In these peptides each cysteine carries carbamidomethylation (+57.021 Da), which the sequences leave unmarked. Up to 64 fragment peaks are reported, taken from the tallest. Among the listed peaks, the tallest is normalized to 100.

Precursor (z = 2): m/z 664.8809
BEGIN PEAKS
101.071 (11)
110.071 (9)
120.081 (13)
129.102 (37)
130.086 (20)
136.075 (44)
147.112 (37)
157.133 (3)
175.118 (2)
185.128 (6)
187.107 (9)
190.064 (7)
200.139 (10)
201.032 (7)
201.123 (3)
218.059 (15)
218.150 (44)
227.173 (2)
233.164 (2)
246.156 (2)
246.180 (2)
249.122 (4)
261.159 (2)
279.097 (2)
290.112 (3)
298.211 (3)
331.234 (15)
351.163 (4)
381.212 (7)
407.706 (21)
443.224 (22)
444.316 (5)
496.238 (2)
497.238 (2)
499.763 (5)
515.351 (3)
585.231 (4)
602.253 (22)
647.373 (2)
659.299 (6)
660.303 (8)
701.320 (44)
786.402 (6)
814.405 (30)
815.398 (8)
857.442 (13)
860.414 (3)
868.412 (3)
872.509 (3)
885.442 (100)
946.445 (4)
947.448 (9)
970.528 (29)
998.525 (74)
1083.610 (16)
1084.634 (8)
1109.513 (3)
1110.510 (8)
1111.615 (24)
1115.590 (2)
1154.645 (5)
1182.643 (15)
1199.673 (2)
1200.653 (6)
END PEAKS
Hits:
  RNESDVIAIIAK [99%]
Elemental formula: C57H101N17O19
Monoisotopic mass: 1327.7460 Da
Explained intensity: 73%
Cleavages seen: 7 of 11
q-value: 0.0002
Neutral mass: 1327.747 Da
Fragment annotation: {"147.112": "y1", "218.150": "y2", "331.234": "y3", "444.316": "y4", "515.351": "y5", "602.253": "b5", "701.320": "b6", "351.163": "b6++", "814.405": "b7", "407.706": "b7++", "885.442": "b8", "443.224": "b8++", "998.525": "b9", "499.763": "b9++", "1111.615": "b10", "1182.643": "b11", "129.102": "y1-H2O", "130.086": "y1-NH3", "200.139": "y2-H2O", "201.123": "y2-NH3", "1154.645": "y11-H2O", "868.412": "b8-NH3", "857.442": "a8", "970.528": "a9", "1083.610": "a10", "157.133": "internal IA-CO", "185.128": "internal IA", "227.173": "internal II", "298.211": "internal IAI"}

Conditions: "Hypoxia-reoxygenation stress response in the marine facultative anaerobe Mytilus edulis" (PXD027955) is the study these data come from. The biological material was derived from Mytilus edulis. Conditions of this sample: material: digestive gland mitochondria; extract: phosphoprotein enrichment; treatment: hypoxia-reoxygenation (10 min anoxia, 15 min reoxygenation). Protein cleavage by trypsin. Instrument of acquisition: Q Exactive.